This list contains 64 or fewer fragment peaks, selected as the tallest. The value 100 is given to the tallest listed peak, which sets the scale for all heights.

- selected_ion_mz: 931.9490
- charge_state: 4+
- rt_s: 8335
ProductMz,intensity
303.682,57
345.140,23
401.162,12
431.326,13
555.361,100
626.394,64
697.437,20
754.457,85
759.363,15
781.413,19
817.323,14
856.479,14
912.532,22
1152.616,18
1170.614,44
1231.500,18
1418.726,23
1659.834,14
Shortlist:
1. AAEESEEALTEALTGADMVFITAGM(ox)GGGSGTGAAPVIAR (prob. 40%)
2. AAEESEEALTEALTGADM(ox)VFITAGMGGGSGTGAAPVIAR (prob. 20%)
3. anything else (prob. 40%)
Observed mass: 3723.767 Da
Fragment annotation for the first candidate: 555.361 = y5, 754.457 = y8, 626.394 = y6, 1170.614 = y14, 345.140 = int. TGAD, 912.532 = y10, 697.437 = y7, 1152.616 = y14-H2O, 1659.834 = y19, 817.323 = b8, 401.162 = b4

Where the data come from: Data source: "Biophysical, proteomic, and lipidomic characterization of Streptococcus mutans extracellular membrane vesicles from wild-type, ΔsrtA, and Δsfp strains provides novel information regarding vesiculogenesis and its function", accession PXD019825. Origin (species): Streptococcus mutans serotype C. Experimental condition: material: cytoplasmic membrane; medium: Terleckyj defined medium; genotype: wild type. Peptides were generated by digestion with trypsin. Acquired on Q Exactive HF.